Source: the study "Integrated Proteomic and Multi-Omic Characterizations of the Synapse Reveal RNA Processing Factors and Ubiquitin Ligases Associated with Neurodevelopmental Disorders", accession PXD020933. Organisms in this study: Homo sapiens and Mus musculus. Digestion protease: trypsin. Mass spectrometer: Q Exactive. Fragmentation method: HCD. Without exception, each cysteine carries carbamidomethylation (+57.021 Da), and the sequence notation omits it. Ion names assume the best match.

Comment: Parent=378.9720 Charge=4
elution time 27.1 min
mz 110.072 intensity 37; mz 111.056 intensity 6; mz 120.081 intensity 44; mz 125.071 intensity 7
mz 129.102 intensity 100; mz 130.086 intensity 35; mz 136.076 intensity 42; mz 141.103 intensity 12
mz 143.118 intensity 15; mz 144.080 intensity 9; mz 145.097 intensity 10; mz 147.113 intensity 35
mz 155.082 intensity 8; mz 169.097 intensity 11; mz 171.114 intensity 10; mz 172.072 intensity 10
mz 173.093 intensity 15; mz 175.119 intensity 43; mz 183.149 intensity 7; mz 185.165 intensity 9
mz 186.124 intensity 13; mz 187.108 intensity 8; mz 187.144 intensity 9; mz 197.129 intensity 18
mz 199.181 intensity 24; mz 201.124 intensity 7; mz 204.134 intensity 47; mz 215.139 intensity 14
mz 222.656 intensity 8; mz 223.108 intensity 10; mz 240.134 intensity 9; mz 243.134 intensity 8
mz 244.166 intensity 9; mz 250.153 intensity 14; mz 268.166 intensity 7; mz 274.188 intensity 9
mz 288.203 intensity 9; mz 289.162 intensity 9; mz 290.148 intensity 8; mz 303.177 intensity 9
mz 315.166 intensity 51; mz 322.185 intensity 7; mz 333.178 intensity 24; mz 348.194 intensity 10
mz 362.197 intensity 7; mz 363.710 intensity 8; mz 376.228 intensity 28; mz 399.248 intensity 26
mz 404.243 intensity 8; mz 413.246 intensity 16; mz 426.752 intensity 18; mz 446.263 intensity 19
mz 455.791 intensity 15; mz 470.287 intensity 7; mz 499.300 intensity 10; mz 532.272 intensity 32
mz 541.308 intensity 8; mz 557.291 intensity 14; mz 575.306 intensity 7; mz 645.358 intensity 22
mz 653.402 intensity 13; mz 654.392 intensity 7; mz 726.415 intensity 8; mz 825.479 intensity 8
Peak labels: y1 = 147.113 | y2 = 204.134 | y3 = 333.178 | y4 = 446.263 | y5 = 575.306 | b2 = 173.093 | b7 = 726.415 | b7(2+) = 363.710 | b8 = 825.479 | b8(2+) = 413.246 | y1-18 = 129.102 | y1-17 = 130.086 | y2-18 = 186.124 | y2-17 = 187.108 | y3-18 = 315.166 | y5-18 = 557.291 | b2-18 = 155.082 | b8-18(2+) = 404.243 | a2 = 145.097 | int. PAV = 268.166
Match: ATKKEPAVLELEGK (99%)
Calculated monoisotopic mass: 1511.8559 Da
Explained intensity: 41%
Backbone bonds with an ion: 8 of 13
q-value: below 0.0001